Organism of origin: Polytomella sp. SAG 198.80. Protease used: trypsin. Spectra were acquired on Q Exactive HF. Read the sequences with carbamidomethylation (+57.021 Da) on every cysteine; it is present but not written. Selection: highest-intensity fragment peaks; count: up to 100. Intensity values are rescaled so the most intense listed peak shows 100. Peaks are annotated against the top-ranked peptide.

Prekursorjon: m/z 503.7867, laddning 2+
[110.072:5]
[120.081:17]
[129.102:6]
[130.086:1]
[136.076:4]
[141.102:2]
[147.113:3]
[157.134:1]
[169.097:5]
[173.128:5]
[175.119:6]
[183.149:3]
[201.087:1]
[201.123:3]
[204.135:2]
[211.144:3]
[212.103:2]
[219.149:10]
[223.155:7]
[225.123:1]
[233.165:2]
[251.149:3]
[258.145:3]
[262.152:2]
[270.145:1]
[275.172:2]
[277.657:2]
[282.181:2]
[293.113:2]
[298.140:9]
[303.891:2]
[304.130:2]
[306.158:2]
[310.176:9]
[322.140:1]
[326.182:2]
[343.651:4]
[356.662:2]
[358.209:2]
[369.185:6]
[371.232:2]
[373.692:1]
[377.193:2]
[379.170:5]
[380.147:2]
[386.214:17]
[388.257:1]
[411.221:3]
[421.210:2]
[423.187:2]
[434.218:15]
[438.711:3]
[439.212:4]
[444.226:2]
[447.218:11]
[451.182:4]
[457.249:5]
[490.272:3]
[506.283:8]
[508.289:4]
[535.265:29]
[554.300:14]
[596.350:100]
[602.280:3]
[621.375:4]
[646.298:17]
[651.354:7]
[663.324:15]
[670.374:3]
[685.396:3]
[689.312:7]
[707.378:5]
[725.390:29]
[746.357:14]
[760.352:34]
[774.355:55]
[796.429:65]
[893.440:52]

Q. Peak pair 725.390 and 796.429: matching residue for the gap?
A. Difference 71.039, in line with alanine (A) (residue mass 71.037).

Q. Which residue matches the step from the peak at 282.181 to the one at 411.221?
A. The match is glutamate (E): gap 129.040, residue mass 129.043.

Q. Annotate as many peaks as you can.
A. 175.12 (y1) | 386.21 (y4) | 596.35 (y6) | 725.39 (y7) | 796.43 (y8) | 211.14 (b2) | 282.18 (b3) | 411.22 (b4) | 369.19 (y4-NH3) | 707.38 (y7-H2O) | 183.15 (a2) | 212.10 (PGG internal) | 298.14 (PAE internal)

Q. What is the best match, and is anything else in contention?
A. LPAEPIPGGR, probability 99%

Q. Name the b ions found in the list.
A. b2, b3 and b4.

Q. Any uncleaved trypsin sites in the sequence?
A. The peptide contains none.

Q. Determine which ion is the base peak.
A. The peak at m/z 596.350 belongs to y6, i.e. the last 6 residues (PIPGGR), charge 1+.